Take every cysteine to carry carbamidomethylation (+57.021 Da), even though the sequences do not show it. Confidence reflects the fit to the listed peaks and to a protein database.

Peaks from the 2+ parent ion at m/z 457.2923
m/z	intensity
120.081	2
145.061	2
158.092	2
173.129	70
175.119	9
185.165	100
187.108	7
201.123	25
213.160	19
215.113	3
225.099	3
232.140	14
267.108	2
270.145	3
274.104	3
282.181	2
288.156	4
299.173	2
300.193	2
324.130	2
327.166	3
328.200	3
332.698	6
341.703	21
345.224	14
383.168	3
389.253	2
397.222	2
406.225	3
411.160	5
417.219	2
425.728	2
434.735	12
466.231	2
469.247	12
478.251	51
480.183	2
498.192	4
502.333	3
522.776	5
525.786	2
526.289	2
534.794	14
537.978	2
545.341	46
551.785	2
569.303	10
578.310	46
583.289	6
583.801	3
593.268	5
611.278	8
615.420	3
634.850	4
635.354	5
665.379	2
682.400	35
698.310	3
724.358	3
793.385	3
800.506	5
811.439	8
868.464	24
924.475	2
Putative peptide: IGQIITIR (0.90)
Modified residues: none
Molecular formula: C41H76N12O11
Theoretical neutral mass: 912.5757 Da
Precursor mass error: -6.1 ppm
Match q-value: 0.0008
Protein match: Acetyl-coenzyme A thioesterase (Acot12, Q9DBK0)
Position in protein: 68-75
Organism: Mus musculus
Annotation: y1 +R at 175.119; y3 +TI at 389.253; y4 +I at 502.333; y5 +I at 615.420; y7 +GQ at 800.506; b3 +IGQ at 299.173; y1-NH3 at 158.092
Likely also present: VISLSGEHSIIGR [z=3] - b2 at 213.160; y2 at 232.140; b3 at 300.193; y3 at 345.224; y5 at 545.341; y6 at 682.400; y8 at 868.464

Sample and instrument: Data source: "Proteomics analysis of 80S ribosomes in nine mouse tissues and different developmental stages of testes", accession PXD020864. Organism of origin: Mus musculus. The sample: material: kidney; time: adult; extract: 80S ribosome (monosome) proteins. enzyme=trypsin. Fragmentation was carried out by HCD, with Orbitrap Fusion Lumos as the instrument.